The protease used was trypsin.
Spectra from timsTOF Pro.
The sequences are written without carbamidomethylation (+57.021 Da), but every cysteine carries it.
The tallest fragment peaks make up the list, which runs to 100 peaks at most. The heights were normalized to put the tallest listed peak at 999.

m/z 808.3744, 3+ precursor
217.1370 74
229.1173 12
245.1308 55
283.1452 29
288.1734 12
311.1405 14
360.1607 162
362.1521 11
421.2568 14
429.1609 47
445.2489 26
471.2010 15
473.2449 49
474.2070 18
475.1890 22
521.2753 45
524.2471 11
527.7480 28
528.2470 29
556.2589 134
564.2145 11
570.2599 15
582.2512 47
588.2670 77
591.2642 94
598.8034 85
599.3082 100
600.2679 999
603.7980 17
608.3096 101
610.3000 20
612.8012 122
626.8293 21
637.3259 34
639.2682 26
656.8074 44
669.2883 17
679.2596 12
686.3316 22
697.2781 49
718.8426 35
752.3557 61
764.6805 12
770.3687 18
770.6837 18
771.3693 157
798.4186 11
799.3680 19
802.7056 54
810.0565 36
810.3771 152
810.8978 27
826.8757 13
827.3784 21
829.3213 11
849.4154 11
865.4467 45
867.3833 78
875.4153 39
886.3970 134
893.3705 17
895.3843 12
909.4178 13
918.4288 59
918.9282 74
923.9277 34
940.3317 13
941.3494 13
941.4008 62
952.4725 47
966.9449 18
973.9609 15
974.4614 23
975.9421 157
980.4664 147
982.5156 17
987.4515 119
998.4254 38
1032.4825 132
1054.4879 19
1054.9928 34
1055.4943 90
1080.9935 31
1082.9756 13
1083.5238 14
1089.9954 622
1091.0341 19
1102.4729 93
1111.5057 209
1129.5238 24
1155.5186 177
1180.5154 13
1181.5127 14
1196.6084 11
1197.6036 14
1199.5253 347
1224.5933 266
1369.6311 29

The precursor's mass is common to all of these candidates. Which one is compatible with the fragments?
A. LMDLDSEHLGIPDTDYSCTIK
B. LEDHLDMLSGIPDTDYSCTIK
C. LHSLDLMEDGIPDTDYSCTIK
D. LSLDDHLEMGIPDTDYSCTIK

Final answer: A, LMDLDSEHLGIPDTDYSCTIK. Matching the b and y ions to the spectrum gives 29 for A, 19 for B, 19 for C and 19 for D.

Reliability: high
Identified fragments:
ion	m/z
a(2)	217.1370
int. DL	229.1173
b(2)	245.1308
b(3)	360.1607
int. HLGI	421.2568
int. PDTD	429.1609
a(4)	445.2489
b(8)++	471.2010
b(4)	473.2449
int. MDLD	475.1890
y(4)	521.2753
b(9)++	527.7480
b(9)++ iso1	528.2470
b(10)++	556.2589
b(5)-H2O	570.2599
b(5)	588.2670
y(10)-H2O++	591.2642
y(10)++	600.2679
b(11)-H2O++	603.7980
y(5)	608.3096
b(11)++	612.8012
y(11)++	656.8074
int. PDTDYS	679.2596
b(13)++	718.8426
y(20)+++	770.6837
y(6)	771.3693
precursor-NH3+++	802.7056
b(15)++	826.8757
b(15)++ iso1	827.3784
y(7)	886.3970
y(16)-H2O++	909.4178
y(16)++	918.4288
y(16)++ iso1	918.9282
b(8)	941.4008
y(17)-H2O++	966.9449
y(17)++	975.9421
y(8)	987.4515
y(18)++	1032.4825
b(9)	1054.4879
y(19)-H2O++	1080.9935
y(19)++	1089.9954
y(9)	1102.4729
b(10)	1111.5057
y(20)++	1155.5186
y(10)-H2O	1181.5127
y(10)	1199.5253
b(11)	1224.5933
y(12)	1369.6311